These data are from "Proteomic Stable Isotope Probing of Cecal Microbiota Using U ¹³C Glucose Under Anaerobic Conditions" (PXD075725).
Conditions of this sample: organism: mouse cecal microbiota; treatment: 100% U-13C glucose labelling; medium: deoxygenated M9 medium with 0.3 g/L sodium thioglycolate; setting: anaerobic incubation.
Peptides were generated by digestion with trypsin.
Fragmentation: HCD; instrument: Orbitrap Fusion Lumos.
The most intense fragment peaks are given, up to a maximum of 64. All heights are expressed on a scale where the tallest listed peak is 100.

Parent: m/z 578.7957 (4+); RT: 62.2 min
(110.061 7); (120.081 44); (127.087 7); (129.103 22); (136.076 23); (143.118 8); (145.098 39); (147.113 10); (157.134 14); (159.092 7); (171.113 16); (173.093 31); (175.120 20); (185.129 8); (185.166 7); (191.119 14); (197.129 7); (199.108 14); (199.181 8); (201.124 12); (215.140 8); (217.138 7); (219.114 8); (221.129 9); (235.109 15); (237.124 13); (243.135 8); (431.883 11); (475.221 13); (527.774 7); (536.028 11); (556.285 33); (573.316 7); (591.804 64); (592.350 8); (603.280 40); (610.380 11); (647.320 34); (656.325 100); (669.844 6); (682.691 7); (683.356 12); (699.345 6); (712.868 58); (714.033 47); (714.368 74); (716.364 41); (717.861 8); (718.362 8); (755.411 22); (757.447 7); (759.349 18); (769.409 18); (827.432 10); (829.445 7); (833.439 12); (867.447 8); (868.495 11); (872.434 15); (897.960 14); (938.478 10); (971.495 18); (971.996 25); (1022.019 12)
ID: ATPTFEQLLEAGC[+57.0215]HFGHLKR
Est. probability: 99%
Other candidates: -
Elemental formula: C103H158N30O29S | Calculated monoisotopic mass: 2311.1532 Da | Precursor mass error: +0.2 ppm | Intensity explained: 67% | Bond coverage: 14 of 19 | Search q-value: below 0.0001 | Observed mass: 2311.154 Da | Order taken from the database: A1-T2, C13-H14, G16-K19
Assigned peaks: 175.120 is y1; 610.380 is y5; 757.447 is y6; 527.774 is y8 2+; 556.285 is y9 2+; 591.804 is y10 2+; 656.325 is y11 2+; 712.868 is y12 2+; 769.409 is y13 2+; 833.439 is y14 2+; 897.960 is y15 2+; 971.495 is y16 2+; 1022.019 is y17 2+; 714.033 is y18 3+; 173.093 is b2; 647.320 is y11-H2O 2+; 145.098 is a2; 171.113 is internal TP-CO; 199.108 is internal TP; 215.140 is internal LE-CO; 243.135 is internal LE; 475.221 is internal PTFE; 603.280 is internal PTFEQ; 716.364 is internal PTFEQL; 120.081 is imm. F; 714.368 is y18 3+ 13C; 971.996 is y16 2+ 13C